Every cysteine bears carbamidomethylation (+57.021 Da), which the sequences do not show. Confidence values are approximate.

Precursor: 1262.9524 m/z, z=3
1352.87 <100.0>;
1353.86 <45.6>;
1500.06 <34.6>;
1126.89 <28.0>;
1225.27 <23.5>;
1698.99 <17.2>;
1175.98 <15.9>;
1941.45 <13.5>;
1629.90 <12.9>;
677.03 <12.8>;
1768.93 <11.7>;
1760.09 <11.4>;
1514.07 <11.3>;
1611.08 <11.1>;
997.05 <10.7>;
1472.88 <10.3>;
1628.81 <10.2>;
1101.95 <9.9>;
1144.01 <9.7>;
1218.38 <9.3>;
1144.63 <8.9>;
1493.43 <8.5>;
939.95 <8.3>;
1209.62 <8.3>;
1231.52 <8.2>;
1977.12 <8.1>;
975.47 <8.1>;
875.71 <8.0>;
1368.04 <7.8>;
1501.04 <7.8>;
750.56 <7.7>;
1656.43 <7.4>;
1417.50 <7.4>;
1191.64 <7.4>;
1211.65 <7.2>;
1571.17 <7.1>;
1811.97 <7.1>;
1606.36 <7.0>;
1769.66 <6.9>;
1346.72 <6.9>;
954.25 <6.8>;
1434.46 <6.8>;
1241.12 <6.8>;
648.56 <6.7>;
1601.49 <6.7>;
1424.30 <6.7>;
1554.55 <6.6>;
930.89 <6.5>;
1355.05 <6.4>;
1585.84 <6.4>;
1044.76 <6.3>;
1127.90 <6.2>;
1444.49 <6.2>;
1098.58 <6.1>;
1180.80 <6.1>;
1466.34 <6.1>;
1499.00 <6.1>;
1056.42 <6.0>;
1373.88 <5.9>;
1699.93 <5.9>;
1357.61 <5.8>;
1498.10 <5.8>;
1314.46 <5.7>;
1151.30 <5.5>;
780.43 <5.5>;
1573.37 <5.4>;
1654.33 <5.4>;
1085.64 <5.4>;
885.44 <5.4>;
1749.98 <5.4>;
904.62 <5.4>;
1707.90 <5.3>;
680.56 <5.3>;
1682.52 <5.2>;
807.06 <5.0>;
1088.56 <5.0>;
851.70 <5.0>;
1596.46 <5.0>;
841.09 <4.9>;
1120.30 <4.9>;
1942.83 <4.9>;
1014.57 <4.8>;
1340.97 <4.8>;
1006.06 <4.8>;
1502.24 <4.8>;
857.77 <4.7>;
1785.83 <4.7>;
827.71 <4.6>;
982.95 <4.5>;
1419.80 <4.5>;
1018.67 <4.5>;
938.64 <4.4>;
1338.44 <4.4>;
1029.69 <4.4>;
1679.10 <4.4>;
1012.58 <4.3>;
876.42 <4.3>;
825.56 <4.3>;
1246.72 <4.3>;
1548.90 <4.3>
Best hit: DTGTGDTLCGEK(+8.01)NDIILESMEFPEPVIHLSVEPK(+8.01) (prob. 99%)
PTMs: a heavy SILAC label on K12 and a heavy SILAC label on K34 | Chemical formula: C151[13C]12H260N36[15N]4O58S2 | Precursor error: +0.1 ppm | Explained intensity: 42% | Backbone bonds with an ion: 13 of 33 | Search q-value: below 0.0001 | From protein: Elongation factor G (fusA, A6QEJ9) | Protein's organism: Staphylococcus aureus | Precursor neutral mass: 3785.835 Da
Peaks accounted for:
ion	m/z
y12	1352.87
y12 iso1	1353.86
y13	1500.06
y10	1126.89
b16	1698.99
y12(2+)	677.03
y15	1760.09
y26(2+)	1514.07
b29(2+) or y14-H2O	1611.08
b14	1472.88
y19(2+)	1101.95
b22(2+)	1218.38
b21(2+)	1144.63
y13 iso1	1501.04
b17	1811.97
b7	648.56
b28(2+)	1554.55
y8	930.89
b15	1585.84
y10 iso1	1127.90
b16 iso1	1699.93
y6	680.56
y23(2+)	1340.97

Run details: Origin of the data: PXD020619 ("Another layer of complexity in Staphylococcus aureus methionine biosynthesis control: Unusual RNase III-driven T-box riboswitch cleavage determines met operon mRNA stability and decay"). The sample was taken from Staphylococcus aureus subsp. aureus str. Newman. Enzyme used for proteolysis: trypsin. MS2 fragmentation method: CID. Fragment tolerance: 0.5 m/z.